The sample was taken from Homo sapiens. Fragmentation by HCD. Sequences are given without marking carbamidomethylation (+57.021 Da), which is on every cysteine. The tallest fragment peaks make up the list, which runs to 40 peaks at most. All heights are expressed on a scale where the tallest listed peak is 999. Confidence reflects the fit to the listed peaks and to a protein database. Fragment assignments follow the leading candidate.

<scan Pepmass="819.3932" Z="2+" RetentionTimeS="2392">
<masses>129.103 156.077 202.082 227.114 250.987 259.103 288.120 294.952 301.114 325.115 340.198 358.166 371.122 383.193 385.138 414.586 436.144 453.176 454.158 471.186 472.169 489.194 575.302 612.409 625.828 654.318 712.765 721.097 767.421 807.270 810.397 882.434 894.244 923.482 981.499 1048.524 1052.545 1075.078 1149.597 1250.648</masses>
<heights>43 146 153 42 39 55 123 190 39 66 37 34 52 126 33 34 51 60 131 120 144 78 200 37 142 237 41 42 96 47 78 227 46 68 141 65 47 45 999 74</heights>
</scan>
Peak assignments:
* 156.077 = y1
* 202.082 = b2
* 227.114 = y2
* 259.103 = b3
* 288.120 = int GET
* 301.114 = int NGE
* 340.198 = y3
* 371.122 = b4-NH3
* 383.193 = int PAVD
* 471.186 = b5-H2O
* 472.169 = b5-NH3
* 489.194 = b5
* 575.302 = y12 2+
* 625.828 = y13 2+
* 654.318 = y7
* 810.397 = precursor-H2O 2+
* 882.434 = y9
* 981.499 = y10
* 1052.545 = y11
* 1149.597 = y12
* 1250.648 = y13
Suggested sequence: SNGETPAVDIGAADLAH - 99%
Elemental formula: C68H108N20O27 | Mass error: +1.6 ppm | Cleavages seen: 11 of 16 | From protein: Forkhead box protein P1 (FOXP1, Q9H334) | Organism: Homo sapiens | Neutral mass: 1636.772 Da